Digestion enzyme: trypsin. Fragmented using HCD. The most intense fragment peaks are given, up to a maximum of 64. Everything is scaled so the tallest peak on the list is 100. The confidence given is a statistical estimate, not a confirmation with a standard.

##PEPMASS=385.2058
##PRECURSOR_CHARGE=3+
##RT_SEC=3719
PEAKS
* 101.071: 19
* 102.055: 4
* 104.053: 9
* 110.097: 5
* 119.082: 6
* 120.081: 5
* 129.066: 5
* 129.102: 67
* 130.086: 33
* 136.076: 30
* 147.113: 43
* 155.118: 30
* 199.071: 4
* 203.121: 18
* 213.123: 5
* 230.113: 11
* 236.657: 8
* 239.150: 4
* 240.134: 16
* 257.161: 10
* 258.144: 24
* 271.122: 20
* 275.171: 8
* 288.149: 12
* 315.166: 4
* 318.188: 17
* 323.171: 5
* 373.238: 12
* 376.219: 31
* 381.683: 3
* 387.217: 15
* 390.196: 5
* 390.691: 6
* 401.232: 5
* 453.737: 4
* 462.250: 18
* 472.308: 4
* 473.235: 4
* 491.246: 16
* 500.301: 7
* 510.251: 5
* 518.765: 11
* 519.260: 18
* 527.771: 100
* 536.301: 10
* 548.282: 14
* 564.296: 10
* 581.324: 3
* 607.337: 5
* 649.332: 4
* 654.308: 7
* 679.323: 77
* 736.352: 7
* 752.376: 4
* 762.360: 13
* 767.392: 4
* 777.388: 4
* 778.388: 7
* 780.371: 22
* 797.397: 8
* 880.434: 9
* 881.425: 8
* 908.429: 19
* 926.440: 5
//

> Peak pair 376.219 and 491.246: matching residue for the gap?
The residue mass of aspartate (D) is 115.027, which matches the gap of 115.027.

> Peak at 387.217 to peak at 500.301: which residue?
Gap 113.084: leucine or isoleucine (L/I), residue mass 113.084.

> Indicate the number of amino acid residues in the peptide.
Peptide length = 9 residues.

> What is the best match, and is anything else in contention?
VMRIYDTQK (very strong)

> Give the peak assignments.
y(1) = 147.113, y(2) = 275.171, y(3) = 376.219, y(4) = 491.246, y(5) = 654.308, y(6) = 767.392, y(7) 2+ = 462.250, y(8) 2+ = 527.771, b(3) = 387.217, b(4) = 500.301, b(6) = 778.388, y(1)-H2O = 129.102, y(1)-NH3 = 130.086, y(2)-H2O = 257.161, y(2)-NH3 = 258.144, y(4)-H2O = 473.235, y(7)-NH3 2+ = 453.737, y(8)-H2O 2+ = 518.765, y(8)-NH3 2+ = 519.260, a(2) = 203.121, a(4) = 472.308, internal-TQ = 230.113, internal-MR = 288.149, internal-MRI = 401.232, internal-RIYD = 548.282, internal-MRIY = 564.296, imm. Q = 101.071, imm. M = 104.053, imm. Y = 136.076

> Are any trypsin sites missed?
Missed cleavage count: 1; located after R3.

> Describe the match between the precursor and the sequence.
The error is -0.5 ppm relative to the theoretical m/z of 385.2060.